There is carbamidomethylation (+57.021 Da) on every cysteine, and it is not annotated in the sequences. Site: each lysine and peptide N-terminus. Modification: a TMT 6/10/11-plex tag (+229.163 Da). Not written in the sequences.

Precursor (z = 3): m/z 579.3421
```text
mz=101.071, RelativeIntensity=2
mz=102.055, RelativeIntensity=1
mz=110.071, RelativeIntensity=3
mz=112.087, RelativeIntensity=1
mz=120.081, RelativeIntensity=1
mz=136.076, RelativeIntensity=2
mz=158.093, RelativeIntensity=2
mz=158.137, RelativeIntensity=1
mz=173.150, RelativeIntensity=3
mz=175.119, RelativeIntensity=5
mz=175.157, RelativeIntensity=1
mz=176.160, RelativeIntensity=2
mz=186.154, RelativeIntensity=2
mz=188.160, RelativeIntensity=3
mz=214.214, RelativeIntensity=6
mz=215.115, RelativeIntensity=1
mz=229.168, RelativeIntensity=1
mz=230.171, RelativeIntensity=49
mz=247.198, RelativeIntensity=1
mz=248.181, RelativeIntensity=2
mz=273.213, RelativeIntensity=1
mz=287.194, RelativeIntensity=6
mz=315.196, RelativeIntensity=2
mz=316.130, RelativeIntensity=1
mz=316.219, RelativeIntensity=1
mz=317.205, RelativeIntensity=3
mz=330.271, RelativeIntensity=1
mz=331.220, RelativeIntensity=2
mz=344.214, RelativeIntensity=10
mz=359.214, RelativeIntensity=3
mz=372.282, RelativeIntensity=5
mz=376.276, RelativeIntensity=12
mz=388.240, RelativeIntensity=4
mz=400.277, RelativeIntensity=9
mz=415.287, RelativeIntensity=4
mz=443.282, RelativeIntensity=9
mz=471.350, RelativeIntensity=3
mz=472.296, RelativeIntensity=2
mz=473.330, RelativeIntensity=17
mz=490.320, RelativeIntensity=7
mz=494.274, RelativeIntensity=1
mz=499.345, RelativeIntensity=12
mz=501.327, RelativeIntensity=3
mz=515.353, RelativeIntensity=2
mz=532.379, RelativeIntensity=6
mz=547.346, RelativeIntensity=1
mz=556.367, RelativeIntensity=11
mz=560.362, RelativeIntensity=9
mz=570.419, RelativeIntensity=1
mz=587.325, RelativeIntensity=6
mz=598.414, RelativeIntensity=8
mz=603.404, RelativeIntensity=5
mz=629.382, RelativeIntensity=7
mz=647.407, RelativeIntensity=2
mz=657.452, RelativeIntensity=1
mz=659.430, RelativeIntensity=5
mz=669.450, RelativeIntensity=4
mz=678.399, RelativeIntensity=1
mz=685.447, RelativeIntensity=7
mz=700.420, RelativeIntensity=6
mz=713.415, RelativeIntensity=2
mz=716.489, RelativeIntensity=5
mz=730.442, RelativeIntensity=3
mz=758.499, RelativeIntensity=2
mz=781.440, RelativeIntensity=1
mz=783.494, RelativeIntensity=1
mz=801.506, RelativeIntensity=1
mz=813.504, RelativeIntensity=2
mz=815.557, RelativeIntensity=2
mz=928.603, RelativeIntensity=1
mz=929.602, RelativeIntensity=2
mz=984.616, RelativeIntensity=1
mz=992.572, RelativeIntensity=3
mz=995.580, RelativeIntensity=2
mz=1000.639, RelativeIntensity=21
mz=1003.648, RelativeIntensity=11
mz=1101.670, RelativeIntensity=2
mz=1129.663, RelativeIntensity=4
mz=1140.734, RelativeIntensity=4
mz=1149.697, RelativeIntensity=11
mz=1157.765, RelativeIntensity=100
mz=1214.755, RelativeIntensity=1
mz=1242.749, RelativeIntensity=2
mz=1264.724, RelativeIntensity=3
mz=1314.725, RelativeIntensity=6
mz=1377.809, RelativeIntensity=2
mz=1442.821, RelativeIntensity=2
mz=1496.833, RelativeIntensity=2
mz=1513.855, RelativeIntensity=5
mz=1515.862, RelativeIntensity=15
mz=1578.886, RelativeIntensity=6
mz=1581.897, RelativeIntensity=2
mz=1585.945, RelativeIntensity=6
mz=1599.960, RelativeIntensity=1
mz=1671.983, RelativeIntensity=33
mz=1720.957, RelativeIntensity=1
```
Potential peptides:
* ELN[Deamidated]GKQIYVGR	likely
Neutral mass: 1735.004 Da
Assigned peaks:
| m/z | ion |
|---|---|
| 175.12 | y1 |
| 494.27 | y4 |
| 1149.70 | y8 |
| 1264.72 | y9 |
| 1377.81 | y10 |
| 359.21 | b1 |
| 472.30 | b2 |
| 587.33 | b3 |
| 1129.66 | b6 |
| 1242.75 | b7 |
| 158.09 | y1-NH3 |
| 215.12 | y2-NH3 |
| 331.22 | a1 |
| 1101.67 | a6 |
| 1214.76 | a7 |
| 101.07 | imm Q |
| 102.06 | imm E |
| 112.09 | imm R-NH3 |
| 136.08 | imm Y |
| 230.17 | whole tag |

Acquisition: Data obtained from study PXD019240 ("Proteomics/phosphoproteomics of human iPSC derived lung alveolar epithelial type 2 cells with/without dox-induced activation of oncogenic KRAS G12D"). Organism(s): Homo sapiens. The sample: strain: iPSC line with NKX2-1 GFP and SFTPC tdTomato reporters; material: iPSC-derived alveolar epithelial type 2 cells; genotype: doxycycline-inducible KRAS G12D in AAVS1; extract: whole proteome; tmt mix: doxycycline vs vehicle. Digestion: trypsin. Source instrument: Q Exactive HF-X. Charge deconvolution was applied to those fragments whose charge was readable.